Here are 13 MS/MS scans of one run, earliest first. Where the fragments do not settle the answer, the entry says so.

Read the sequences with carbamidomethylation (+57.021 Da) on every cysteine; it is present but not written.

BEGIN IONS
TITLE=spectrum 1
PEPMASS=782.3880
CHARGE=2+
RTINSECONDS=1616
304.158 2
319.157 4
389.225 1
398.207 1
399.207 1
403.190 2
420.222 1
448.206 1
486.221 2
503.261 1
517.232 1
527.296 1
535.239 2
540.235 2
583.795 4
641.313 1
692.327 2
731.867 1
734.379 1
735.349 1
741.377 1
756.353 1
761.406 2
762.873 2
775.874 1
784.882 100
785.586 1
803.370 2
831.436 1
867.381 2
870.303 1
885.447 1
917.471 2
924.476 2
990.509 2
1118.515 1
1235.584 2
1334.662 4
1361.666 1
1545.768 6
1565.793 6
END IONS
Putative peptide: TQVSSHYIISEN[Deamidated]GK (65%)
Precursor neutral mass: 1562.761 Da
Peak identities: 319.157 = y3; 398.207 = b4-H2O; 448.206 = y4; 486.221 = b5-NH3; 517.232 = y5-H2O; 535.239 = y5; 731.867 = y13²⁺; 761.406 = y7; 803.370 = b7; 924.476 = y8; 1235.584 = y11; 1334.662 = y12

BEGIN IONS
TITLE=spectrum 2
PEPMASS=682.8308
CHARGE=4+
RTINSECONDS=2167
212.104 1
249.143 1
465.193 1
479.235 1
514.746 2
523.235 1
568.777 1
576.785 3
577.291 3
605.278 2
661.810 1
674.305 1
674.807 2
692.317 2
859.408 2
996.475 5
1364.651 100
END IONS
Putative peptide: not identified
Precursor neutral mass: 2727.294 Da

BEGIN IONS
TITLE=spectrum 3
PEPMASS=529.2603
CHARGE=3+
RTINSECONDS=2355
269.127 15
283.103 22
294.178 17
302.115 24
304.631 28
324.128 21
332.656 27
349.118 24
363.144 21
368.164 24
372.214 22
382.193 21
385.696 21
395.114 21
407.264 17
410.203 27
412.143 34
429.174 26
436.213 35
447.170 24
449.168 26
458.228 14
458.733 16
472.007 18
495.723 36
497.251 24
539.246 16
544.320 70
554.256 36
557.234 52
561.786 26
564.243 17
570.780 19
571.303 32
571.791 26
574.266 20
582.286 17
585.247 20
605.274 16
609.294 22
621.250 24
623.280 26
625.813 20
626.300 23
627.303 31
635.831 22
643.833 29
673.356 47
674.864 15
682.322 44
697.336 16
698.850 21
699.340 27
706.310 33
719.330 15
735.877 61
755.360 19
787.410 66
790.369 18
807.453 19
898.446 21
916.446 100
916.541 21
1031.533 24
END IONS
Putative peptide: N[Deamidated]GQQQIENEHIFK (90%); alternatively NGQQ[Deamidated]QIENEHIFK (10%)
Localization is not certain.
Monoisotopic mass: 1584.7532 Da | Precursor mass error: +3.7 ppm | Explained intensity: 35% | Bonds covered: 9 of 12 | Source protein: Chaperone protein ClpB (clpB, A0A1J7CHJ3) | Precursor neutral mass: 1584.759 Da | Order not shown by the fragments: G2-Q4, F12-K13
Peak identities under the best match: 283.103 = b3-H2O; 294.178 = y2; 385.696 = y6-NH3²⁺; 407.264 = y3; 412.143 = b4-NH3; 429.174 = b4; 458.733 = y7²⁺; 544.320 = y4; 557.234 = b5; 570.780 = y9-NH3²⁺; 673.356 = y5; 698.850 = y11-NH3²⁺; 735.877 = y12²⁺; 787.410 = y6; 898.446 = y7-H2O; 916.446 = y7

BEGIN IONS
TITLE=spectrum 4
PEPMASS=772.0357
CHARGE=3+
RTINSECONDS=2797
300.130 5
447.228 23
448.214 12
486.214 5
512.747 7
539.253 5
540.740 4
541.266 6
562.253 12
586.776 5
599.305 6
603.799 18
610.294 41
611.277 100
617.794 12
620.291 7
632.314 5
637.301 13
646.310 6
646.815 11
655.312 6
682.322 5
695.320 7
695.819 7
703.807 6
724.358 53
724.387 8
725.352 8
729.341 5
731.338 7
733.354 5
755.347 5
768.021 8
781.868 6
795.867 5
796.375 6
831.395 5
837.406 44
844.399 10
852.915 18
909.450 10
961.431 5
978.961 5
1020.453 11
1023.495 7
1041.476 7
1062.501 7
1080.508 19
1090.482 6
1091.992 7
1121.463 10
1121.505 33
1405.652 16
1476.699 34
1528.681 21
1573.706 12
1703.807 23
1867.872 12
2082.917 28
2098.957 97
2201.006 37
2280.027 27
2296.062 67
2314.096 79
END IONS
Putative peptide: LTGSYYHNANLGNANIYSAN[Deamidated]R (70%)
Precursor neutral mass: 2313.085 Da
Peak identities: 300.130 = internal NAN; 448.214 = y4; 611.277 = y5; 617.794 = b11²⁺; 637.301 = b12-H2O²⁺; 646.310 = b12²⁺; 724.358 = y6; 795.867 = b15²⁺; 796.375 = b15²⁺+i; 909.450 = y8; 1023.495 = y9; 1041.476 = y19-H2O²⁺; 1062.501 = y10-H2O; 1080.508 = y10; 1091.992 = y20-H2O²⁺; 1121.505 = b10; 1405.652 = b13; 1476.699 = b14; 1573.706 = b15-NH3; 1703.807 = b16; 2082.917 = y19-NH3; 2201.006 = y20; 2314.096 = p

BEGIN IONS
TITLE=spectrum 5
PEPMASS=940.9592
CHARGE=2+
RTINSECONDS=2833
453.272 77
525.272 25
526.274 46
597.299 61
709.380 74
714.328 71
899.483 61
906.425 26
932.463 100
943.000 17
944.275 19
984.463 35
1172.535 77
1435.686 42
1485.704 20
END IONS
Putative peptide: APNLAELTSNGVHEGTN[Deamidated]R (50%)
Precursor neutral mass: 1879.904 Da
Peak identities: 525.272 = internal PNLAE; 709.380 = b7; 714.328 = y6; 932.463 = p-NH3²⁺; 984.463 = y9; 1172.535 = y11; 1485.704 = y14

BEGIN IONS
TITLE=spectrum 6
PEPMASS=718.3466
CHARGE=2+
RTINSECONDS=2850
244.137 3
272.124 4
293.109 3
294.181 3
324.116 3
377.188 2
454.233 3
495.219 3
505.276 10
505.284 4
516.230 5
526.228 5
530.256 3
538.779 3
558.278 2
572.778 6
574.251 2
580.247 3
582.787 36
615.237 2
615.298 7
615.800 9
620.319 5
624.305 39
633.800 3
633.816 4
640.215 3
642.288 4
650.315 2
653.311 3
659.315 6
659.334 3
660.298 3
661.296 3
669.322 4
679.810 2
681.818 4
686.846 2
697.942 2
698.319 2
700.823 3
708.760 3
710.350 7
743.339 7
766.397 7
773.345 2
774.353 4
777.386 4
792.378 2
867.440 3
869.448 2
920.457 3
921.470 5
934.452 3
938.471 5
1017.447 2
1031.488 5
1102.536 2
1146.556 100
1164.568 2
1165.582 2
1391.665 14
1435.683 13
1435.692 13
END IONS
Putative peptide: TST[Dehydrated]PEATFNPNFK (75%); alternatively TSTPE[Dehydrated]ATFNPNFK (10%)
Localization is not certain.
Source protein: Porin (SAMN05444388_101124, A0A1M5FVJ1) | Precursor neutral mass: 1434.679 Da
Peak identities under the best match: 272.124 = b3; 294.181 = y2; 505.276 = y4; 582.787 = y10²⁺; 615.298 = y11-H2O²⁺; 615.800 = y11-H2O²⁺+i; 624.305 = y11²⁺; 659.315 = y12-NH3²⁺; 660.298 = internal PEATFN; 867.440 = y7; 920.457 = y8-H2O; 938.471 = y8; 1146.556 = y10-H2O; 1164.568 = y10; 1165.582 = y10+i; 1435.683 = p

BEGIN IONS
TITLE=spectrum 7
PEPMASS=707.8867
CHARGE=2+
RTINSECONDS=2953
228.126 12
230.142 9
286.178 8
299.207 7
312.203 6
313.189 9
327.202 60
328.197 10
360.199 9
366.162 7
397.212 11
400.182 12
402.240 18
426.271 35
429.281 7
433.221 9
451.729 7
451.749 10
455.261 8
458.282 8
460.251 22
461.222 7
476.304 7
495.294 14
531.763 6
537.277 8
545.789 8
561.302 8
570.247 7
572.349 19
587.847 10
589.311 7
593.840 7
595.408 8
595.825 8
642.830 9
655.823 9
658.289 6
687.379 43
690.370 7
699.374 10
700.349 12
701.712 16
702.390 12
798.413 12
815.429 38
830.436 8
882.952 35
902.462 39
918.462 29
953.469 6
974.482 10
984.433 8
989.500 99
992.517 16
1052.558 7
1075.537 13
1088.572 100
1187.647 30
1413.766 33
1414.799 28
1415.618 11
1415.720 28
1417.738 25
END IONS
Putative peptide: NLVVSSQN[Deamidated]GIQVR (99%)
Monoisotopic mass: 1413.7576 Da | Precursor mass error: +0.9 ppm | Explained intensity: 49% | Bonds covered: 8 of 12 | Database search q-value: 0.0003 | Source protein: Hydrophobic/amphiphilic exporter-1, HAE1 family (SAMN05444388_101682, A0A1M5H3U1) | Precursor neutral mass: 1413.759 Da | Order not shown by the fragments: N1-L2, G9-I10, Q11-R13
Peak identities: 286.178 = internal VVS; 299.207 = a3; 327.202 = b3; 402.240 = y3; 426.271 = b4; 451.729 = y8²⁺; 495.294 = b5-H2O; 572.349 = y5; 687.379 = y6; 699.374 = p-NH3²⁺; 798.413 = y7-NH3; 815.429 = y7; 902.462 = y8; 989.500 = y9; 1088.572 = y10; 1187.647 = y11

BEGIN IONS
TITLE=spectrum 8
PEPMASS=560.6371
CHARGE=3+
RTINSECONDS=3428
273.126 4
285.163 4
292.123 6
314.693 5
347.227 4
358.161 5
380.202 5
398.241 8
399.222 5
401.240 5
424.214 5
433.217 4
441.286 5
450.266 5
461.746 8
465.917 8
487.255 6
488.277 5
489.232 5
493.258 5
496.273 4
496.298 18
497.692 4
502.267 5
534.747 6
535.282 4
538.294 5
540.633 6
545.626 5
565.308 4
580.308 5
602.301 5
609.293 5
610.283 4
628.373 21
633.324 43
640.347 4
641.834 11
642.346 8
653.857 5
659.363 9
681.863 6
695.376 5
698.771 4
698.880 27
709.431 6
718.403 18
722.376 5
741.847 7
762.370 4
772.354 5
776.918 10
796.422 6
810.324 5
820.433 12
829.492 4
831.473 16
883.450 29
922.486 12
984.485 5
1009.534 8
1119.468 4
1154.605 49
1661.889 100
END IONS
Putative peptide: QGVIQGLTSHYAHLR (99%)
Monoisotopic mass: 1678.8903 Da | Precursor mass error: -0.5 ppm | Explained intensity: 30% | Bonds covered: 7 of 14 | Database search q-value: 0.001 | Precursor neutral mass: 1678.889 Da | Specificity: one end was not made by the enzyme | Order not shown by the fragments: Q1-V3, G6-T8, A12-R15
Peak identities: 398.241 = b4; 465.917 = y12³⁺; 496.298 = y4; 502.267 = b10-H2O²⁺; 565.308 = b6-H2O; 633.324 = y11-NH3²⁺; 641.834 = y11²⁺; 659.363 = y5; 796.422 = y6; 883.450 = y7; 1154.605 = y10

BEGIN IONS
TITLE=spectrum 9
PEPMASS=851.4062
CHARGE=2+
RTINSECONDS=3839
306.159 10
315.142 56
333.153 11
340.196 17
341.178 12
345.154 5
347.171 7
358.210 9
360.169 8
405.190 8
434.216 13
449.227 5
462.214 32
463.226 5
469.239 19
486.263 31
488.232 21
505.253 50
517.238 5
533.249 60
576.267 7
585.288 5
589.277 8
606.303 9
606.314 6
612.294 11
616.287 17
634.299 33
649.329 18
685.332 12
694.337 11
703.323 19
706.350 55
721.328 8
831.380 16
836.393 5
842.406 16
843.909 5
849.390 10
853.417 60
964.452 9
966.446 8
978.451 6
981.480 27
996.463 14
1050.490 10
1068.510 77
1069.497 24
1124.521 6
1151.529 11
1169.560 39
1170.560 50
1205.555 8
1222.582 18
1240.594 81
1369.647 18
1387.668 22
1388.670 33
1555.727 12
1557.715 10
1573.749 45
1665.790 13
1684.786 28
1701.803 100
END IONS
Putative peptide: GAWFATSQFGYQQT[Dehydrated]K (90%)
Monoisotopic mass: 1700.7947 Da | Precursor mass error: +1.8 ppm | Explained intensity: 85% | Bonds covered: 11 of 14 | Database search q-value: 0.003 | Precursor neutral mass: 1700.798 Da | Order not shown by the fragments: G1-A2, Q13-K15
Peak identities: 315.142 = b3; 333.153 = internal QFG; 340.196 = y3-H2O; 341.178 = y3-NH3; 358.210 = y3; 405.190 = internal AWF; 434.216 = a4; 462.214 = b4; 469.239 = y4-NH3; 486.263 = y4; 505.253 = a5; 533.249 = b5; 585.288 = y10²⁺; 606.303 = a6; 612.294 = y11-NH3²⁺; 616.287 = b6-H2O; 634.299 = b6; 649.329 = y5; 685.332 = y12-H2O²⁺; 694.337 = y12²⁺; 703.323 = b7-H2O; 706.350 = y6; 721.328 = b7; 831.380 = b8-H2O; 836.393 = y7-NH3; 842.406 = p-H2O²⁺; 849.390 = b8; 853.417 = y7; 964.452 = y8-NH3; 978.451 = b9-H2O; 981.480 = y8; 996.463 = b9; 1050.490 = y9-H2O; 1068.510 = y9; 1169.560 = y10; 1170.560 = y10+i; 1222.582 = y11-H2O; 1240.594 = y11; 1369.647 = y12-H2O; 1387.668 = y12; 1388.670 = y12+i; 1573.749 = y13; 1701.803 = p

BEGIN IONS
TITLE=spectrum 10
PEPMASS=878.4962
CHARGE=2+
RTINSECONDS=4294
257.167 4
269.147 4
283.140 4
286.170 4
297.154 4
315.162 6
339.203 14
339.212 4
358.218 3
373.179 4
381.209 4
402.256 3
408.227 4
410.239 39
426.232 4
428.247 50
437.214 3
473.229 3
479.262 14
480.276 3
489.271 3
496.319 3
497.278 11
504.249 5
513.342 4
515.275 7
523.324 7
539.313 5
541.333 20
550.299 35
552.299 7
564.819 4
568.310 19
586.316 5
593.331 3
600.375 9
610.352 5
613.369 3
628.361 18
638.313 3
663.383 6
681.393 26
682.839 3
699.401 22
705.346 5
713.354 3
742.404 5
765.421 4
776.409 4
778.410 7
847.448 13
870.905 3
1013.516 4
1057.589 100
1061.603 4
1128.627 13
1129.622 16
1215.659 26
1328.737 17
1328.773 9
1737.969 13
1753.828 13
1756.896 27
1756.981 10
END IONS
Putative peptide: AALTAISAPIANAETLTK (90%)
Monoisotopic mass: 1754.9778 Da | Precursor mass error: +0.0 ppm | Explained intensity: 56% | Bonds covered: 6 of 17 | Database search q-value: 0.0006 | Source protein: Elongation factor Ts (tsf, A5FJI4) | Precursor neutral mass: 1754.978 Da | Specificity: one end was not made by the enzyme | Order not shown by the fragments: A1-A5, P9-I10, N12-K18
Peak identities: 339.203 = b4-H2O; 410.239 = b5-H2O; 428.247 = b5; 523.324 = b6-H2O; 541.333 = b6; 564.819 = y11²⁺; 610.352 = b7-H2O; 628.361 = b7; 681.393 = b8-H2O; 699.401 = b8; 742.404 = y15-NH3²⁺; 776.409 = y7; 847.448 = y8; 1057.589 = y10; 1128.627 = y11; 1129.622 = y11+i; 1215.659 = y12; 1328.737 = y13

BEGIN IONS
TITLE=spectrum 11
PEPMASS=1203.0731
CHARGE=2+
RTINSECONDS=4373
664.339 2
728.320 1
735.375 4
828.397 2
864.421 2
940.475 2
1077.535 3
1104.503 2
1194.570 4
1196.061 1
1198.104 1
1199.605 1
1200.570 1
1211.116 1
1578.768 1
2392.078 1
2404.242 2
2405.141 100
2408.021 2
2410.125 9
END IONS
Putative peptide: VVDQN[Deamidated]GNVLMEQNVEANDIFR (60%); alternatively VVDQNGN[Deamidated]VLMEQNVEANDIFR (15%); alternatively VVDQ[Deamidated]NGNVLMEQNVEANDIFR (10%)
Localization is not certain.
Source protein: Isocitrate dehydrogenase [NADP] (SAMN05444388_10679, A0A1M5PWD0) | Precursor neutral mass: 2404.132 Da
Peak identities under the best match: 664.339 = y5; 728.320 = b7; 735.375 = y6; 864.421 = y7; 940.475 = b9; 1077.535 = y9; 1194.570 = p-NH3²⁺; 1200.570 = b11; 1578.768 = y13; 2405.141 = p

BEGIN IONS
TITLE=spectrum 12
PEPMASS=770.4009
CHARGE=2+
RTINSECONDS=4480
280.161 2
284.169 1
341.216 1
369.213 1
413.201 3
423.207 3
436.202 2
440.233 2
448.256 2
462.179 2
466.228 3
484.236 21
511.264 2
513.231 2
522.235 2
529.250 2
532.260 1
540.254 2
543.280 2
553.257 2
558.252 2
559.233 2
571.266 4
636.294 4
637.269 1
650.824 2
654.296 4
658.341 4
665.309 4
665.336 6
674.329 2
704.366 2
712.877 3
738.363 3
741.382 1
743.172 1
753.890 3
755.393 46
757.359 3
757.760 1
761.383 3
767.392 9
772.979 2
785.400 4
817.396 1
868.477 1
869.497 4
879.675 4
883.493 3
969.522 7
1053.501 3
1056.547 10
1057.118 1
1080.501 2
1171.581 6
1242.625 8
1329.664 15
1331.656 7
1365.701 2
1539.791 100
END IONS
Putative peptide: PISADSTLPFAQHR (99%)
Monoisotopic mass: 1538.7841 Da | Precursor mass error: +2.0 ppm | Explained intensity: 78% | Bonds covered: 11 of 13 | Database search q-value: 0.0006 | Source protein: Xaa-Pro aminopeptidase (SAMN05444388_109128, A0A1M5S5B0) | Precursor neutral mass: 1538.787 Da | Specificity: one end was not made by the enzyme | Order not shown by the fragments: P1-I2, Q12-H13
Peak identities: 280.161 = b3-H2O; 341.216 = a4; 369.213 = b4; 423.207 = y3-NH3; 440.233 = y3; 466.228 = b5-H2O; 484.236 = b5; 511.264 = y4; 543.280 = a6; 553.257 = b6-H2O; 571.266 = b6; 658.341 = y5; 665.336 = y12²⁺; 674.329 = b13-H2O²⁺; 712.877 = y13-H2O²⁺; 738.363 = y6-NH3; 755.393 = y6; 761.383 = p-H2O²⁺; 767.392 = b8-H2O; 785.400 = b8; 868.477 = y7; 969.522 = y8; 1056.547 = y9; 1171.581 = y10; 1242.625 = y11; 1329.664 = y12; 1365.701 = b13; 1539.791 = p

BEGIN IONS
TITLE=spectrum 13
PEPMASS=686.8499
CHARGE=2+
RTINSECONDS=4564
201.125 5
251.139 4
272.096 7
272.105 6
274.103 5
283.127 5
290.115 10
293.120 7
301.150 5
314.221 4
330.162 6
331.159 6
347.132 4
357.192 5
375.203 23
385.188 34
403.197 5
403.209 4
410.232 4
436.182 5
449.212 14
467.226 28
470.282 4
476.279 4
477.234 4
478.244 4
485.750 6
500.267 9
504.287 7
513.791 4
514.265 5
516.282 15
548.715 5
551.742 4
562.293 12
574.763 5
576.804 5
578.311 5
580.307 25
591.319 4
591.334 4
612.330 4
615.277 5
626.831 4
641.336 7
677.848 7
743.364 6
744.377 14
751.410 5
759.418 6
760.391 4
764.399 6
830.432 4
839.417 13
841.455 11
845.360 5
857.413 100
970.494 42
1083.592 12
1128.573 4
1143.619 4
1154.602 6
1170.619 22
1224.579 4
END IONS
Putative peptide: MASIINYIHSQ[Ammonia-loss]L (70%)
Precursor neutral mass: 1371.685 Da
Peak identities: 272.105 = b3-H2O; 290.115 = b3; 330.162 = y3; 375.203 = a4; 385.188 = b4-H2O; 403.197 = b4; 449.212 = y4-H2O; 467.226 = y4; 477.234 = y8-NH3²⁺; 485.750 = y8²⁺; 516.282 = b5; 562.293 = y5-H2O; 576.804 = y10-H2O²⁺; 580.307 = y5; 612.330 = y11-H2O²⁺; 677.848 = p-H2O²⁺; 743.364 = y6; 839.417 = y7-H2O; 857.413 = y7; 970.494 = y8; 1083.592 = y9; 1170.619 = y10; 1224.579 = b11-NH3

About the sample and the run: Source species: Flavobacterium johnsoniae. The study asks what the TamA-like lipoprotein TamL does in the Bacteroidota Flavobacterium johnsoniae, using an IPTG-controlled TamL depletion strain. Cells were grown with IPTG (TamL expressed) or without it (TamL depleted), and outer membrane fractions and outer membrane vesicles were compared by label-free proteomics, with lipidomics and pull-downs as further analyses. Sample details: medium: CYE medium. The digest was prepared with trypsin. Which instrument? timsTOF Pro.